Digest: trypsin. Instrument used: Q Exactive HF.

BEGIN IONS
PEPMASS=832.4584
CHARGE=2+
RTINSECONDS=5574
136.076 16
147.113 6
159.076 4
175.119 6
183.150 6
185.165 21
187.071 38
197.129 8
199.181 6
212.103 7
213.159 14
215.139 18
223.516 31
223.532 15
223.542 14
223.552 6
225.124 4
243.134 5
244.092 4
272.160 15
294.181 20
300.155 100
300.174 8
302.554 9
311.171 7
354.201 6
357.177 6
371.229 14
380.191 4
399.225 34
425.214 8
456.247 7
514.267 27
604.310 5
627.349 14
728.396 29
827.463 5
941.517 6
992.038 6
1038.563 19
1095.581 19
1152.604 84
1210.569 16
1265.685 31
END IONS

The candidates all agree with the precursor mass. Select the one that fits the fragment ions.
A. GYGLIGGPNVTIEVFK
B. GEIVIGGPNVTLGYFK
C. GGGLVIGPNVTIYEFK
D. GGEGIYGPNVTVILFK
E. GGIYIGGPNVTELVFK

It is B, GEIVIGGPNVTLGYFK. Matches among the b and y ions: 2 for A, 14 for B, 2 for C, 3 for D and 2 for E.

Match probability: 99%
Fragment annotation: y1 at 147.113, y2 at 294.181, y4 at 514.267, y5 at 627.349, y6 at 728.396, y7 at 827.463, y8 at 941.517, y9 at 1038.563, y10 at 1095.581, y11 at 1152.604, y12 at 1265.685, b2 at 187.071, b3 at 300.155, b4 at 399.225, a2 at 159.076, a3 at 272.160, a4 at 371.229, internal IV-CO at 185.165, internal TL-H2O at 197.129, internal PN at 212.103, internal IV at 213.159, internal TL at 215.139, internal EI-H2O at 225.124, internal EI at 243.134, internal PNV at 311.171, imm Y at 136.076